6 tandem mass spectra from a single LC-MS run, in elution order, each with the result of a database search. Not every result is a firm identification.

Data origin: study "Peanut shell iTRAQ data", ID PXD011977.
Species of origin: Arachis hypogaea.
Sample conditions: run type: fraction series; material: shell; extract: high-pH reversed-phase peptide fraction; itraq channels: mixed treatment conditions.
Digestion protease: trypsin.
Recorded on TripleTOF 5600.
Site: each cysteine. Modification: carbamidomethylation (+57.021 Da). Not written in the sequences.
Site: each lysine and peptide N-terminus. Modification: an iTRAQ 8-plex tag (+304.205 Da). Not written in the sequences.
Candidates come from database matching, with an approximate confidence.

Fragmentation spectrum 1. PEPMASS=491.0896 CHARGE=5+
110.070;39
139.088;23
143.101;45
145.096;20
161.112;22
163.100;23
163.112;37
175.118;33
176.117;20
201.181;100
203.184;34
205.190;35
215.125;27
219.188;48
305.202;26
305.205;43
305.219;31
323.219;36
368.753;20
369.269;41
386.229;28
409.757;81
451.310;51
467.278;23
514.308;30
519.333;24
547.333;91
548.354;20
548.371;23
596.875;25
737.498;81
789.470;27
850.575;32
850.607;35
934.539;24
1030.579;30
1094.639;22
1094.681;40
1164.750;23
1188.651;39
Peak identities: nothing assigned
Likeliest peptide: no peptide assigned

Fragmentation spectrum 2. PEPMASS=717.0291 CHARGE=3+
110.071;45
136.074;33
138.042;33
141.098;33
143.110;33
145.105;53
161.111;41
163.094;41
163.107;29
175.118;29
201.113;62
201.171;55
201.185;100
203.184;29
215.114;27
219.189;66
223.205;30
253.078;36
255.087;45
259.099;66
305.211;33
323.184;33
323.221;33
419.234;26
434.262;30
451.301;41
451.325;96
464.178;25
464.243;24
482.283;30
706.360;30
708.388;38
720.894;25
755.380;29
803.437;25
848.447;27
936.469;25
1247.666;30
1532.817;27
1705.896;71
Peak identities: nothing assigned
Likeliest peptide: no confident match

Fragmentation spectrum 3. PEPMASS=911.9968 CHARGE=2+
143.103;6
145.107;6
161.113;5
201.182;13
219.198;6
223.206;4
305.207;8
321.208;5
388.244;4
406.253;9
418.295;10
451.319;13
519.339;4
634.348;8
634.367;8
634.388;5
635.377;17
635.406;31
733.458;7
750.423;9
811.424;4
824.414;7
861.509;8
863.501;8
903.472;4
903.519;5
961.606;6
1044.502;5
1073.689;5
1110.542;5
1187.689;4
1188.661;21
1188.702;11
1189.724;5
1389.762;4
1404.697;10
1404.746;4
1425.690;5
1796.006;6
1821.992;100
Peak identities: nothing assigned
Likeliest peptide: no confident match

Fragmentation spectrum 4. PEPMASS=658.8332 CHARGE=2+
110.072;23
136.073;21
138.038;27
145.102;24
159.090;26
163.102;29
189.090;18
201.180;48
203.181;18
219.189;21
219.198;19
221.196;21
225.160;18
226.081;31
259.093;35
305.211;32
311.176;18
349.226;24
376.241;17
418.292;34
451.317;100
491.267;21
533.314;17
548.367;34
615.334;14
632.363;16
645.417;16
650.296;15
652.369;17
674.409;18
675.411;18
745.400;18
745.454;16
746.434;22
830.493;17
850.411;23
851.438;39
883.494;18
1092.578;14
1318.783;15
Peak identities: nothing assigned
Likeliest peptide: no confident match

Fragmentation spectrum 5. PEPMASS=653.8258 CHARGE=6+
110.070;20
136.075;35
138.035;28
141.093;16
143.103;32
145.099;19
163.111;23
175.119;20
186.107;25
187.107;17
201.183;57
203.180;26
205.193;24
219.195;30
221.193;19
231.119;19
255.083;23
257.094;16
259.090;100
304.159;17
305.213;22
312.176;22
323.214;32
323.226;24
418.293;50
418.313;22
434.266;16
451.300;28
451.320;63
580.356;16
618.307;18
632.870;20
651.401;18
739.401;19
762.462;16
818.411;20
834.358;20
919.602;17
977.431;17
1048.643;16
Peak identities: nothing assigned
Likeliest peptide: unassigned

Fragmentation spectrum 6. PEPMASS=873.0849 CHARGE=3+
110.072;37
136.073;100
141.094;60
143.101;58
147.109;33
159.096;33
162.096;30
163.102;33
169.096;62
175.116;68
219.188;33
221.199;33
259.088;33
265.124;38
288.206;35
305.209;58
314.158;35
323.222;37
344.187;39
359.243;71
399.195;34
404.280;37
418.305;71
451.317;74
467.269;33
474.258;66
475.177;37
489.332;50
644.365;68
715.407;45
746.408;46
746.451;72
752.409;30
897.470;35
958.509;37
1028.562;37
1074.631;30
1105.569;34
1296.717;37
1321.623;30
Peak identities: nothing assigned
Likeliest peptide: no peptide assigned